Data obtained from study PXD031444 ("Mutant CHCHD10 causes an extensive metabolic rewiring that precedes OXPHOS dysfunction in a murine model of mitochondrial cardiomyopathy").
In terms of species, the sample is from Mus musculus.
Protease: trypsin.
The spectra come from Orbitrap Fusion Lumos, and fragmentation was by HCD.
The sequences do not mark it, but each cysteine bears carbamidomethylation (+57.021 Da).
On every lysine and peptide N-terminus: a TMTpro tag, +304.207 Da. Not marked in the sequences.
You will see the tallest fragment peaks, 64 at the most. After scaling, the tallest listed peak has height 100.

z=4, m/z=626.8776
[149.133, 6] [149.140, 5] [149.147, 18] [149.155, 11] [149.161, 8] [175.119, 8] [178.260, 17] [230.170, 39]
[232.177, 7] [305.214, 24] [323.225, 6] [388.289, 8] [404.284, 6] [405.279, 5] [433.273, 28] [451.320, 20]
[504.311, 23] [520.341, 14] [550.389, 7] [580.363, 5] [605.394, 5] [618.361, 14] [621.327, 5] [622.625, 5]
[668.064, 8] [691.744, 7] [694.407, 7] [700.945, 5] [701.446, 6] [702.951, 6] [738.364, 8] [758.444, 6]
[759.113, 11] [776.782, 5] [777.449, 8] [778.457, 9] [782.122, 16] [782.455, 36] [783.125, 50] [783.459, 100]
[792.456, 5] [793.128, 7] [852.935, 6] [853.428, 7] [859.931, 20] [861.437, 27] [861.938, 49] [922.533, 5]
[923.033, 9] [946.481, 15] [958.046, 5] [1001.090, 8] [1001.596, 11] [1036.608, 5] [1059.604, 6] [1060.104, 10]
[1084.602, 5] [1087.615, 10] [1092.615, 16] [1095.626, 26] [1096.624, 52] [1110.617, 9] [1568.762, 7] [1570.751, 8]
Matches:
1. QAPETDKKNEK: fairly high
Modified residues: only the fixed ones
Elemental formula: C85[13C]28H190N20[15N]8O33
Calculated monoisotopic mass: 2503.4752 Da
Mass error: +2.4 ppm
Intensity explained: 19%
Bond coverage: 6 of 10
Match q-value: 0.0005
From protein: Protein LYRIC (Mtdh, Q80WJ7)
Residues: 150-160
Species: Mus musculus
Residues the ladder does not order: P3-D6
Fragment ions: 305.214 is intact tag, 405.279 is a1, 433.273 is b1, 451.320 is y1, 504.311 is b2, 520.341 is y5+++, 580.363 is y2, 622.625 is p-NH3++++, 694.407 is y3, 946.481 is b6, 1001.090 is y9++, 1001.596 is y9++ M+1, 1036.608 is y10++